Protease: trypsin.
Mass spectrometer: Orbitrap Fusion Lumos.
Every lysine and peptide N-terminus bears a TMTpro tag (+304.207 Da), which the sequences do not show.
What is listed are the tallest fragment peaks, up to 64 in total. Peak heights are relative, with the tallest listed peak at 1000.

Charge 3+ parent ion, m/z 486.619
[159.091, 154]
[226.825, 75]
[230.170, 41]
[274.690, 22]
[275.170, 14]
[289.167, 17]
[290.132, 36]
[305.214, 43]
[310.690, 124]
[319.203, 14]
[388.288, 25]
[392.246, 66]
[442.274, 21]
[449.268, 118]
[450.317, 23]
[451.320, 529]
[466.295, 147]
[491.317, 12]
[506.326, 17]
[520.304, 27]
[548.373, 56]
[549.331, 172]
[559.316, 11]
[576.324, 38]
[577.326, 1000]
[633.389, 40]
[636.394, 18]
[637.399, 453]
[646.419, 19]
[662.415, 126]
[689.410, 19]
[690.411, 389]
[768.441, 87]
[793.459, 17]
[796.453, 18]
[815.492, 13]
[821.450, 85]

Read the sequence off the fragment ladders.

Precursor (3+) at m/z 486.619: neutral mass 1456.835 Da.

y ladder (C-terminus first), start = water + proton (19.018):
y1 451.320: +432.302 = K(+304.21)
y2 637.399: +186.079 = W
y3 768.441: +131.042 = M
Whole peptide (MH+) minus the last y ion: 689.40 = an unassigned stretch

b ions, from the N-terminus, starting at a proton (1.007):
b1 392.246: +391.239 = S with the terminal +304.21
b2 449.268: +57.022 = G
b3 577.326: +128.058 = Q
b4 690.411: +113.085 = L/I
b5 821.450: +131.039 = M
Beyond the last b ion, up to the whole peptide (MH+, less water): 618.38 = a gap, perhaps K(+304.21) + W

The spectrum matches SGQIMWK, whose calculated mass is 1456.836 Da. The steps do not tell L from I, so the letters chosen there are not shown by the ladders.

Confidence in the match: 99%
Peak assignments: 159.091 is imm. W | 305.214 is cleaved tag | 310.690 is y2-17^2+ | 319.203 is y2^2+ | 392.246 is b1 | 449.268 is b2 | 451.320 is y1 | 549.331 is a3 | 559.316 is b3-18 | 577.326 is b3 | 637.399 is y2 | 662.415 is a4 | 690.411 is b4 | 768.441 is y3 | 793.459 is a5 | 821.450 is b5